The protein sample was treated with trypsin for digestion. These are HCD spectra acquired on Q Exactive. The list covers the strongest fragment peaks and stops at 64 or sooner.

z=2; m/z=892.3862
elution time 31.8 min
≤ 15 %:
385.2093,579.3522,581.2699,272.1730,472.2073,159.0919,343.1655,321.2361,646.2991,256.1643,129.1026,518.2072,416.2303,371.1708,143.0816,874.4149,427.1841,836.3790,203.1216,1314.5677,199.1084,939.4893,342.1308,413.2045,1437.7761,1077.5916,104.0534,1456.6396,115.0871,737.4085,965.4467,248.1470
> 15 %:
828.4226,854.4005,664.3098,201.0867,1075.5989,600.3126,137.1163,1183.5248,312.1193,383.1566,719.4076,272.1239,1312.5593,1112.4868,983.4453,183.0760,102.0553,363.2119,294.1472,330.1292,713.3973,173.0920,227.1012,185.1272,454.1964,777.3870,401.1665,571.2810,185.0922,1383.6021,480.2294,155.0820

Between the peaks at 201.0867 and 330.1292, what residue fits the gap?
The match is glutamate (E): gap 129.0425, residue mass 129.0426.

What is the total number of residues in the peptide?
It has 16 residues.

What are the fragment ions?
mz,ion
185.1272,y1
256.1643,y2
385.2093,y3
854.4005,y7
983.4453,y8
1112.4868,y9
1183.5248,y10
1312.5593,y11
1383.6021,y12
201.0867,b2
330.1292,b3
401.1665,b4
472.2073,b5
183.0760,b2-H2O
312.1193,b3-H2O
383.1566,b4-H2O
454.1964,b5-H2O
102.0553,a1
173.0920,a2
115.0871,internal AA-CO
143.0816,internal AA
199.1084,internal EP-CO
227.1012,internal EP
272.1239,internal AEA
427.1841,internal AEEP
159.0919,imm(W)

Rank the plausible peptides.
EAEAAEAEEPWGEEAR(+10.01), probability 0.99

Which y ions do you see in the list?
y1, y2, y3, y7, y8, y9, y10, y11 and y12.